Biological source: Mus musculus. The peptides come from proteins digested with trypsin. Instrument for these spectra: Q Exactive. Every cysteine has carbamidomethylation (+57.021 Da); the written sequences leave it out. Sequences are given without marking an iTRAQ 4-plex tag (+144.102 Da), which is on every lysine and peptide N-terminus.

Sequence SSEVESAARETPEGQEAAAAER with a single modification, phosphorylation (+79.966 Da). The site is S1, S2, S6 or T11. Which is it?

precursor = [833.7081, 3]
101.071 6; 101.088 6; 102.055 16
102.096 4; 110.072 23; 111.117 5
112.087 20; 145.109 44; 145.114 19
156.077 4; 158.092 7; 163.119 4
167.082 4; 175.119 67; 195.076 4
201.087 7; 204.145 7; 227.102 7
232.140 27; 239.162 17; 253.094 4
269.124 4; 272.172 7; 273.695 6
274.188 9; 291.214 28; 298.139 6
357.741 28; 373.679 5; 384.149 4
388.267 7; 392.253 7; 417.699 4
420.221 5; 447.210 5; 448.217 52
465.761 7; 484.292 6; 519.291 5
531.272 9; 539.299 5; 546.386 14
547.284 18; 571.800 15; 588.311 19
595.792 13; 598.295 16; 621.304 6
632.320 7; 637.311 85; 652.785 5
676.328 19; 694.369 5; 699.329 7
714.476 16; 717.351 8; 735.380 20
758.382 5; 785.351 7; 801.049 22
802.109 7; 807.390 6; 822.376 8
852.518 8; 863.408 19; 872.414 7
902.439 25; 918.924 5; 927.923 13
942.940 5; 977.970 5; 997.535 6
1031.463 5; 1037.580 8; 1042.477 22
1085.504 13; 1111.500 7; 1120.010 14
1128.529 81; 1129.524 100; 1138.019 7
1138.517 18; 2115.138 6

The location is T11: SSEVESAARET[+79.9663]PEGQEAAAAER. Supporting ion data: b9(2+) at 531.272 and b10(2+) at 595.792. Fit: T11, not S6. ion(s): b3 at 448.217, b4 at 547.284 and b5 at 676.328 | fits: T11 | does not fit: S2. Localization to T11 is in line with b1 at 232.140, b3 at 448.217 and b5 at 676.328; localization to S1 is not.

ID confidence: 0.99
Fragment ions: imm Q = 101.071, imm E = 102.055, imm R-NH3 = 112.087, intact tag = 145.109, y1-NH3 = 158.092, y1 = 175.119, internal EA = 201.087, a1 = 204.145, internal PE = 227.102, b1 = 232.140, a3 = 420.221, b3 = 448.217, a4 = 519.291, b9(2+) = 531.272, b4 = 547.284, y6 = 588.311, b10(2+) = 595.792, b11-H3PO4(2+) = 637.311, b5 = 676.328, y7 = 717.351, precursor-H3PO4(3+) = 801.049, y17-H3PO4(2+) = 863.408, y9 = 902.439, b17-H3PO4(2+) = 942.940, y21-H3PO4(2+) = 1085.504, y11-NH3 = 1111.500, y11 = 1128.529, y11 iso1 = 1129.524